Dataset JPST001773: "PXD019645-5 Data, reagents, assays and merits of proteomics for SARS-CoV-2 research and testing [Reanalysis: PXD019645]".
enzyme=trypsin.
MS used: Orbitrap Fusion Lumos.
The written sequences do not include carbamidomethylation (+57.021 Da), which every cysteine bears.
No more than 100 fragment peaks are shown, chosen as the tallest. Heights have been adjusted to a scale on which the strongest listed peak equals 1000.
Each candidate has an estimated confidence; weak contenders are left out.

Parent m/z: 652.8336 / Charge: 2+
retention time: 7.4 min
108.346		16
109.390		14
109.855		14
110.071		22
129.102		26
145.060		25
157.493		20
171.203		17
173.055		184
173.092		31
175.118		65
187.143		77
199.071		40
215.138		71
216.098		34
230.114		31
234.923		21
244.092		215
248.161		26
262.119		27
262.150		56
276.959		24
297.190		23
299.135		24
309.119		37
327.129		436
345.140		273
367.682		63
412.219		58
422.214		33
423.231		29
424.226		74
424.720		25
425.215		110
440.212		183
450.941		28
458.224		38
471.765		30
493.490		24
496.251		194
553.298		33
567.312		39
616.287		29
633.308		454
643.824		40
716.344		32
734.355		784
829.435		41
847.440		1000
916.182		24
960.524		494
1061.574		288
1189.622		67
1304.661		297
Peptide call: DGATILTHAYSR [99%]
Matched intensity: 91% | Measured neutral mass: 1303.653 Da | Stretches of unproven order: none
Annotation: y7 847.440, y6 734.355, y8 960.524, y5 633.308, b4-H2O 327.129, parent 1304.661, y9 1061.574, b4 345.140, b3 244.092, y4 496.251, b2 173.055, b5-H2O 440.212, y3 425.215, TI-CO internal 187.143, y7++ 424.226, TI internal 215.138, y11 1189.622, y1 175.118, y6++ 367.682, y2 262.150, y7-H2O 829.435, parent-H2O++ 643.824, b5 458.224, a3 216.098, b6-H2O 553.298, y6-H2O 716.344, GAT internal 230.114, AT internal 173.092, y8-H2O++ 471.765, y5-NH3 616.287, LTHA internal 423.231, a2 145.060, imm(H) 110.071